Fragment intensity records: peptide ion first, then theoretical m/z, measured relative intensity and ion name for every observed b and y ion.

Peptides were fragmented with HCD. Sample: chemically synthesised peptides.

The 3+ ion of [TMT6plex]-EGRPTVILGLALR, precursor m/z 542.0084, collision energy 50
[1265.778,10] "b10"
[1152.694,110] "b9"
[1052.683,150] "y10"
[982.588,50] "b7"
[955.630,80] "y9"
[869.504,70] "b6"
[770.436,20] "b5"
[755.514,170] "y7"
[669.388,10] "b4"
[642.430,290] "y6"
[633.406,40] "y12++"
[576.851,310] "b9++"
[572.335,50] "b3"
[548.340,110] "b8++"
[529.346,280] "y5"
[491.798,230] "b7++"
[472.324,40] "y4"
[435.256,180] "b6++"
[416.234,160] "b2"
[385.722,100] "b5++"
[359.213,250] "b1"
[335.198,10] "b4++"
[288.203,80] "y2"
[286.671,70] "b3++"
[175.119,1000] "y1"

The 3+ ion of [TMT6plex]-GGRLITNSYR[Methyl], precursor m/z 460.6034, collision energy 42
[880.489,140] "y7"
[767.405,340] "y6"
[654.321,720] "y5"
[553.273,320] "y4"
[514.806,120] "b8++"
[500.314,30] "b3"
[471.290,260] "b7++"
[439.230,210] "y3"
[414.269,100] "b6++"
[363.745,40] "b5++"
[352.198,130] "y2"
[344.213,180] "b2"
[307.203,20] "b4++"
[287.192,80] "b1"
[250.661,490] "b3++"
[189.135,1000] "y1"

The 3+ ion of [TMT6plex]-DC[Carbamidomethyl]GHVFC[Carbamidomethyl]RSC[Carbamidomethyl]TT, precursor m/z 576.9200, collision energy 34
[1030.444,150] "y8"
[931.376,400] "y7"
[805.347,20] "b11++"
[798.377,20] "b5"
[784.308,170] "y6"
[754.823,30] "b10++"
[699.308,220] "b4"
[692.781,20] "y11++"
[674.808,10] "b9++"
[631.292,20] "b8++"
[624.277,30] "y5"
[584.255,20] "y9++"
[562.249,430] "b3"
[553.241,20] "b7++"
[505.228,70] "b2"
[473.226,50] "b6++"
[399.692,140] "b5++"
[350.158,1000] "b4++"
[345.197,120] "b1"
[221.113,30] "y2"
[120.066,70] "y1"

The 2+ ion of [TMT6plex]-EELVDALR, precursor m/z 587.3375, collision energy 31
[999.556,180] "b7"
[886.472,320] "b6"
[815.435,1000] "b5"
[700.408,80] "b4"
[686.420,70] "y6"
[601.339,120] "b3"
[573.336,50] "y5"
[488.255,110] "b2"
[474.267,20] "y4"
[359.240,820] "y3"
[288.203,40] "y2"
[175.119,320] "y1"

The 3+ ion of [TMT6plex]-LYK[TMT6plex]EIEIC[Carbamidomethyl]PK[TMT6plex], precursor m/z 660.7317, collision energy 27
[875.486,200] "y5"
[819.470,200] "y9++"
[754.433,700] "b8++"
[746.443,300] "y4"
[674.418,800] "b7++"
[633.359,400] "y3"
[617.876,1000] "b6++"
[553.355,600] "b5++"
[496.813,400] "b4++"
[473.328,800] "y2"
[376.276,100] "y1"
[343.254,100] "b1"
[317.183,100] "y3++"

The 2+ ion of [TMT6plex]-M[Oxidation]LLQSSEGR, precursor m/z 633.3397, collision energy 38
[1034.539,10] "b7"
[905.496,20] "b6"
[889.474,220] "y8"
[818.464,20] "b5"
[776.390,190] "y7"
[731.432,50] "b4"
[663.306,150] "y6"
[603.374,110] "b3"
[535.247,130] "y5"
[490.290,100] "b2"
[448.215,100] "y4"
[377.206,160] "b1"
[361.183,70] "y3"
[232.140,1000] "y2"
[175.119,350] "y1"